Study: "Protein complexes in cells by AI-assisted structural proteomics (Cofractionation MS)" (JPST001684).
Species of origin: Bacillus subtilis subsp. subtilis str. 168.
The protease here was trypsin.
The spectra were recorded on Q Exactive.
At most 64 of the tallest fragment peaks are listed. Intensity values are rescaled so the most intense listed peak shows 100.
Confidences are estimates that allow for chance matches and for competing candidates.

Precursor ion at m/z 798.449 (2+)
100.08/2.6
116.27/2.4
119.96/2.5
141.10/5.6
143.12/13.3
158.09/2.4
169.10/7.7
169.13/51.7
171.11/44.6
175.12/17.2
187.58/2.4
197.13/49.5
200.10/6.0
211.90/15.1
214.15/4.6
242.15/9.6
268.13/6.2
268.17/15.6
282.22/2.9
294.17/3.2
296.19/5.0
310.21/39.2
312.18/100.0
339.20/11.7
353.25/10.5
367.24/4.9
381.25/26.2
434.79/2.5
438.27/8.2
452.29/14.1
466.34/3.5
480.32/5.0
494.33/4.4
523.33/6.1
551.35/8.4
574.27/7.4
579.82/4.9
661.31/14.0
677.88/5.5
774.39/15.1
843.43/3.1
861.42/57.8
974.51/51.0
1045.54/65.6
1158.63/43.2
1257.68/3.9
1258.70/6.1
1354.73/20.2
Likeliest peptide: VAAPVLALSLSFDHR
Reliability: 99%
Mods: none | Elemental formula: C73H118N20O20 | Theoretical neutral mass: 1594.8831 Da | Matched intensity: 88% | Taxon: Bacillus subtilis | Neutral mass: 1594.883 Da | Specificity: one end was not made by the enzyme
Peak assignments:
312.18,y2
1045.54,y9
861.42,y7
169.13,int. PV-CO
974.51,y8
197.13,int. PV
171.11,b2
1158.63,y10
310.21,int. PVL
381.25,int. APVL
1354.73,y12
175.12,y1
268.17,int. APV
774.39,y6
661.31,y5
143.12,a2
339.20,b4
242.15,b3
551.35,b6
438.27,b5
169.10,int. AP
574.27,y4
1258.70,y11 M+1
141.10,int. AP-CO
677.88,y12 2+
579.82,y10 2+
214.15,a3
494.33,int. PVLAL
1257.68,y11
294.17,y2-H2O
158.09,y1-NH3